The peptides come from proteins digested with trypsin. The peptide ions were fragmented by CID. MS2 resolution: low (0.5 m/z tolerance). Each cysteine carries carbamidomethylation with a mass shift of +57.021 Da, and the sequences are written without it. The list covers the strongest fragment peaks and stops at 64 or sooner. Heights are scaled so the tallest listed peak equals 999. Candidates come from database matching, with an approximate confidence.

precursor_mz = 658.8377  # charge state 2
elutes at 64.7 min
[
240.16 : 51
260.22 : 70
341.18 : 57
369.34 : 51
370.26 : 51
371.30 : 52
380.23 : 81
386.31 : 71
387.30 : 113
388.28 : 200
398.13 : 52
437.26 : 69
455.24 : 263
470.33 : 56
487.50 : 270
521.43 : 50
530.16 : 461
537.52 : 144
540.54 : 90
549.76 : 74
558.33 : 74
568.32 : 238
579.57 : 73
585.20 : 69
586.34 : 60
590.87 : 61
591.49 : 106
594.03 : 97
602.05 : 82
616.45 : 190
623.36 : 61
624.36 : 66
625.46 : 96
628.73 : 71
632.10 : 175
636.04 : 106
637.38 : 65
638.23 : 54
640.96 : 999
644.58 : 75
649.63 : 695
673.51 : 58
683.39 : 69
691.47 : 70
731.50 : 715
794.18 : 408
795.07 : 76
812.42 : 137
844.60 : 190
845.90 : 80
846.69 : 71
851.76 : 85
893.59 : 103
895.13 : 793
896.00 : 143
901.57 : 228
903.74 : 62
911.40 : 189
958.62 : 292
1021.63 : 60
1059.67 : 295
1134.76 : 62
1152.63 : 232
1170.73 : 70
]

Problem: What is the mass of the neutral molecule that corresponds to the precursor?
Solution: (m/z − 1.00728) × 2 = 1315.661 Da.

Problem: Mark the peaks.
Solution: {"y2 +IK": 260.22, "y4 +VQ": 487.50, "y5 +E": 616.45, "y6 +D": 731.50, "y7 +L": 844.60, "y8 +G": 901.57, "y9 +G": 958.62, "y10 +T": 1059.67, "y10^2": 530.16, "b6": 586.34, "y3-18": 370.26, "y3-17": 371.30, "y4-17": 470.33, "b2-18": 240.16, "b3-18": 341.18, "b5-18": 455.24, "b6-18": 568.32, "b7-18": 683.39, "b8-18": 812.42, "b9-18": 911.40, "b11-18": 1152.63, "a6": 558.33, "y3 or a4": 388.28, "precursor-18^2": 649.63}

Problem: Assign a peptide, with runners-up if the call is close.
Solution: EQTGGLDEVQIK - secure, 99%

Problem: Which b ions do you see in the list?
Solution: b6.

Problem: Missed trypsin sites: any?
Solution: Missed cleavages: none.